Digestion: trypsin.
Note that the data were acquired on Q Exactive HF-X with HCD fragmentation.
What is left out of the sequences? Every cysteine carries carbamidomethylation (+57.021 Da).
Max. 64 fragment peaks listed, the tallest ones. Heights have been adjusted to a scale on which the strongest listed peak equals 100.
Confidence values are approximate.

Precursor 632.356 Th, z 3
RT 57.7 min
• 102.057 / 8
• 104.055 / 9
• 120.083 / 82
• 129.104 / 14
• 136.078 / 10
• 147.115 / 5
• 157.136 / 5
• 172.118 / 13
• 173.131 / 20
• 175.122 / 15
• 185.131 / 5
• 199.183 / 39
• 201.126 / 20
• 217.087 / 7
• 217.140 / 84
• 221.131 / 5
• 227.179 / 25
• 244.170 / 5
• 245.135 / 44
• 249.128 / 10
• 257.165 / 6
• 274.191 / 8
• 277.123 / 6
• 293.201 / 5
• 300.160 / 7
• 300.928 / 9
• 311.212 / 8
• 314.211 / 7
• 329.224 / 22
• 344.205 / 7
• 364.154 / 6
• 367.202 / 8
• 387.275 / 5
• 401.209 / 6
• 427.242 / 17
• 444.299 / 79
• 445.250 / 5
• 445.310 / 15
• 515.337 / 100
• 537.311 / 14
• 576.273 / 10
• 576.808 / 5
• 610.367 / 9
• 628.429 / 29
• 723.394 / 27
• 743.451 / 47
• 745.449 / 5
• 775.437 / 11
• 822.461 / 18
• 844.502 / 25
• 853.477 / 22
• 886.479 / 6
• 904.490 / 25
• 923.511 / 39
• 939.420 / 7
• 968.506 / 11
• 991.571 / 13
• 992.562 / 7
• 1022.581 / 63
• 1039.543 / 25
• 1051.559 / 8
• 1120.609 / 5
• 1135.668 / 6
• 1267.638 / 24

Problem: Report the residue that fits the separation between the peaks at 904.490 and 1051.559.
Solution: Measured gap 147.069 versus residue mass 147.068: a match to phenylalanine (F).

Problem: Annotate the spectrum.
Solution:
- y1, 175.122
- y2, 274.191
- y3, 387.275
- y4, 444.299
- y5, 515.337
- y6, 628.429
- y7, 743.451
- y8, 844.502
- y9, 991.571
- y10, 1120.609
- b3, 329.224
- b8, 904.490
- b9, 1051.559
- b10++, 576.808
- b11, 1267.638
- y2-NH3, 257.165
- b3-H2O, 311.212
- b6-H2O, 610.367
- b8-H2O, 886.479
- internal IA-CO, 157.136
- internal SI-CO, 173.131
- internal IA, 185.131
- internal SI, 201.126
- internal TD, 217.087
- internal TF-CO, 221.131
- internal TF, 249.128
- internal FE, 277.123
- internal PTT, 300.160
- internal FTD, 364.154
- internal TDIA, 401.209
- internal PTTFE, 576.273
- E immonium, 102.057
- F immonium, 120.083

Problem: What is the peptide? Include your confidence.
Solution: KSIPTTFEFTDIAGIVR (0.99)

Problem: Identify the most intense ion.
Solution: The identity of the m/z 515.337 peak is y5: the last 5 residues (AGIVR), charge 1+.

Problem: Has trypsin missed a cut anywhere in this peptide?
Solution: 1 skipped, after K1.

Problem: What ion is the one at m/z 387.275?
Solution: m/z 387.275 is assigned as y3, that is, the last 3 residues (IVR), charge 1+.